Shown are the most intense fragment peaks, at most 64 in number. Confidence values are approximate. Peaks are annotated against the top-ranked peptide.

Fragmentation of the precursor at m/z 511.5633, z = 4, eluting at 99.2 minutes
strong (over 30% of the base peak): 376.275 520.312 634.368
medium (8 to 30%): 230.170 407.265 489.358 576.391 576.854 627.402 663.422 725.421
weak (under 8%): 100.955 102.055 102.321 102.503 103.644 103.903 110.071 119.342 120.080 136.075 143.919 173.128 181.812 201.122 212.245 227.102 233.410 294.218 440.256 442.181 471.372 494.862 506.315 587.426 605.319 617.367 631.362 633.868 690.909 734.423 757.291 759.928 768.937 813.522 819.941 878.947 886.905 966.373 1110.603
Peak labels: 376.275 -> y(1) +K(tmt); 489.358 -> y(2) +I; 576.391 -> y(3) +S; 663.422 -> y(4) +S; 587.426 -> b(1) +(tmt)-K(tmt); 294.218 -> b(1)(2+); 813.522 -> b(3) +PE; 407.265 -> b(3)(2+); 520.312 -> b(5)(2+) +PE; 576.854 -> b(6)(2+) +L; 634.368 -> b(7)(2+) +D; 690.909 -> b(8)(2+) +L; 734.423 -> b(9)(2+) +S; 725.421 -> b(9)-H2O(2+); 768.937 -> b(10)-H2O(2+); 173.128 -> LS-CO internal; 201.122 -> LS internal; 227.102 -> PE internal; 102.055 -> imm E; 230.170 -> cleaved tag
Putative peptide: (tmt)-K(tmt)PEPELDLSSIK(tmt)
Chance of being right: 0.99
Close rivals: none found
Formula: C84[13C]12H162N17[15N]3O27
Calculated mass: 2042.2232 Da
Matched intensity: 79%
Bonds covered: 9 of 11
Protein match: Calpastatin (CAST, A0ABI7WUM1)
Order taken from the database: P2-E3, P4-E5

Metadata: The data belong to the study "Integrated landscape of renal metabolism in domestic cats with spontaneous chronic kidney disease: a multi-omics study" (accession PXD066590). Species sampled: Felis catus. Conditions of this sample: material: kidney medulla. Digestion protease: trypsin. Spectra were acquired on Orbitrap Fusion Lumos.